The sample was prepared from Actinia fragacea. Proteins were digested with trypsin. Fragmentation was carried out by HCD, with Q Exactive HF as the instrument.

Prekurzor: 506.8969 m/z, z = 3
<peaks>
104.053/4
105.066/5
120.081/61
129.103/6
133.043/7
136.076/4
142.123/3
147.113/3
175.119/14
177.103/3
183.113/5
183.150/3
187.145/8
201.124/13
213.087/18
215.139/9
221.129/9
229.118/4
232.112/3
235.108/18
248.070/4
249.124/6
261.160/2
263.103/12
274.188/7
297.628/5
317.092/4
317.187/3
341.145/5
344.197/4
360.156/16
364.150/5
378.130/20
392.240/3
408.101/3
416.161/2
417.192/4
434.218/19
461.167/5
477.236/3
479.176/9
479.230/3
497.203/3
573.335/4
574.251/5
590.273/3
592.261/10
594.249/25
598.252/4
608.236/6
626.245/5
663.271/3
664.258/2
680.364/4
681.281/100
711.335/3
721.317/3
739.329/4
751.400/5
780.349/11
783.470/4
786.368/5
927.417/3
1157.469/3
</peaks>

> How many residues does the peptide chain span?
Number of residues: 12.

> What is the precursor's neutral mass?
The value is 1517.669 Da, the product of (m/z − 1.00728) and 3.

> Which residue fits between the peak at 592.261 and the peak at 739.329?
Between the peaks lies a gap of 147.068, matching phenylalanine (F), for which the residue mass is 147.068.

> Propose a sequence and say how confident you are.
  ITFDDFVSC[Carbamidomethyl]C[Carbamidomethyl]VR | 0.99

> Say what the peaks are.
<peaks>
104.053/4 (unassigned)
105.066/5 (unassigned)
120.081/61 (Imm-F)
129.103/6 (unassigned)
133.043/7 (Imm-C(cam))
136.076/4 (unassigned)
142.123/3 (unassigned)
147.113/3 (unassigned)
175.119/14 (y(1))
177.103/3 (unassigned)
183.113/5 (unassigned)
183.150/3 (unassigned)
187.145/8 (a(2))
201.124/13 (unassigned)
213.087/18 (unassigned)
215.139/9 (b(2))
221.129/9 (int. TF-CO)
229.118/4 (unassigned)
232.112/3 (unassigned)
235.108/18 (int. FD-CO)
248.070/4 (int. SC[Carbamidomethyl])
249.124/6 (int. TF)
261.160/2 (unassigned)
263.103/12 (int. FD)
274.188/7 (y(2))
297.628/5 (y(4)++)
317.092/4 (unassigned)
317.187/3 (unassigned)
341.145/5 (y(5)++)
344.197/4 (b(3)-H2O)
360.156/16 (unassigned)
364.150/5 (int. TFD)
378.130/20 (int. FDD)
392.240/3 (unassigned)
408.101/3 (int. SC[Carbamidomethyl]C[Carbamidomethyl])
416.161/2 (unassigned)
417.192/4 (y(3)-NH3)
434.218/19 (y(3))
461.167/5 (unassigned)
477.236/3 (b(4))
479.176/9 (int. TFDD)
479.230/3 (unassigned)
497.203/3 (unassigned)
573.335/4 (unassigned)
574.251/5 (b(5)-H2O)
590.273/3 (unassigned)
592.261/10 (b(5))
594.249/25 (y(4))
598.252/4 (unassigned)
608.236/6 (unassigned)
626.245/5 (unassigned)
663.271/3 (y(5)-H2O)
664.258/2 (y(5)-NH3)
680.364/4 (unassigned)
681.281/100 (y(5))
711.335/3 (a(6))
721.317/3 (b(6)-H2O)
739.329/4 (b(6))
751.400/5 (unassigned)
780.349/11 (y(6))
783.470/4 (unassigned)
786.368/5 (unassigned)
927.417/3 (y(7))
1157.469/3 (y(9))
</peaks>

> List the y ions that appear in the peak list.
y1, y2, y3, y4, y5, y6, y7 and y9.

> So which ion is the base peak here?
m/z 681.281 = y(5); the last 5 residues (SCCVR), charge 1+.